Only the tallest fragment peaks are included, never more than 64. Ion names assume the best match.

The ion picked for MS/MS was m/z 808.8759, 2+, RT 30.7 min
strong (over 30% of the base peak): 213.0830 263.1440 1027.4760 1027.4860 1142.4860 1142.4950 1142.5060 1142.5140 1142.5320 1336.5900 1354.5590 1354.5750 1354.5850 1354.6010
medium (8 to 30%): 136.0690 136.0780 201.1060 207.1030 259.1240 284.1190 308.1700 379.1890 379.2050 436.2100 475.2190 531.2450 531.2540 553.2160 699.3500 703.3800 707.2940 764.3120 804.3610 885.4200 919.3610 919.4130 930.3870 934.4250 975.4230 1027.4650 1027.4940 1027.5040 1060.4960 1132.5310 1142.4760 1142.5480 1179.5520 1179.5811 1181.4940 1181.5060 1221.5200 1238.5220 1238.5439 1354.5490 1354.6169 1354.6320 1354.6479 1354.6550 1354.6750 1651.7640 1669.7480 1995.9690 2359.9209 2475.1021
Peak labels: 263.14 = y2 +ML; 475.22 = y4 +PD; 1027.47 = y8; 1181.51 = y10 +PG; 1238.52 = y11 +G; 308.17 = b3 +[-17.0265]-QPV; 379.21 = b4 +A; 436.21 = b5 +G; 1027.48 = b10; 1142.51 = b11 +D; 1354.59 = b13 +PD; 1221.52 = b12-H2O; 1336.59 = b13-H2O; 553.22 = internal-HWND; 707.29 = internal-PGHWND
Top hit: [-17.0265]-QPVAGPGHWNDPDML 0.90
Modifications: cyclisation to pyroglutamate on the N-terminus; Molecular formula: C72H101N19O22S; Share of listed intensity explained: 27%; Cleavages seen: 7 of 14; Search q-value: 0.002; Protein: Alpha-N-acetylgalactosaminidase (NAGA, P17050); Location: 240-254; Neutral mass: 1615.737 Da

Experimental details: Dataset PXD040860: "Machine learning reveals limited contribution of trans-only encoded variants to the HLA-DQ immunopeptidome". This one is from Homo sapiens. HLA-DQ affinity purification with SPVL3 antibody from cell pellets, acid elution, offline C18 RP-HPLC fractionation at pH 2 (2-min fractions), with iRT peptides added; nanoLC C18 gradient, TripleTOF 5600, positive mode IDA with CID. Digestion: none; peptides measured without protease treatment. Note that the instrument was TripleTOF 5600.